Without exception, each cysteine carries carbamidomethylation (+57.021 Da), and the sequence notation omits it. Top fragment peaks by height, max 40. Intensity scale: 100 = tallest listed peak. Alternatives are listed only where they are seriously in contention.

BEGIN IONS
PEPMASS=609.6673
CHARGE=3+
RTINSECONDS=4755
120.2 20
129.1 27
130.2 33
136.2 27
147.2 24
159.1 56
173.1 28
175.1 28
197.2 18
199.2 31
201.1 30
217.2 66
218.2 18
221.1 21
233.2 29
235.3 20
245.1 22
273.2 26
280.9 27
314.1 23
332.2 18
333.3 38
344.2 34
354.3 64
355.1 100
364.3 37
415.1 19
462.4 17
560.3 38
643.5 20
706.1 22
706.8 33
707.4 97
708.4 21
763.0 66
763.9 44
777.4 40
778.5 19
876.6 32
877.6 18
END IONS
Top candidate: LLHPVM(ox)PFVTETLWK (near certain, 99%)
Mods: oxidation on M6
Chemical formula: C88H135N19O21S
Share of listed intensity explained: 46%
Bonds covered: 7 of 14
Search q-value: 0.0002
Organism: Mycolicibacterium smegmatis
Precursor neutral mass: 1825.980 Da
Stretches of unproven order: L1-H3, P4-V5, P7-F8, T10-L13
Fragment ions: 147.2 y1 +K, 333.3 y2 +W, 777.4 y6, 876.6 y7 +V, 364.3 b3 +LLH, 560.3 b5 +PV, 280.9 b5 2+, 707.4 b6 +M(ox), 354.3 b6 2+, 129.1 y1-H2O, 130.2 y1-NH3, 199.2 a2, 120.2 imm. F, 159.1 imm. W, 708.4 b6 M+1, 778.5 y6 M+1, 877.6 y7 M+1

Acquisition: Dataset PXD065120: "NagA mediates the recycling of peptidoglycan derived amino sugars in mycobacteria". Organism(s): Mycolicibacterium smegmatis. Sample conditions: material: whole cells; medium: Middlebrook 7H9; time: mid-exponential phase (OD600 0.8); genotype: wild type. Proteins were proteolysed with trypsin. The instrument used was Orbitrap Fusion. Low-resolution MS/MS; allow 0.5 m/z on fragment masses.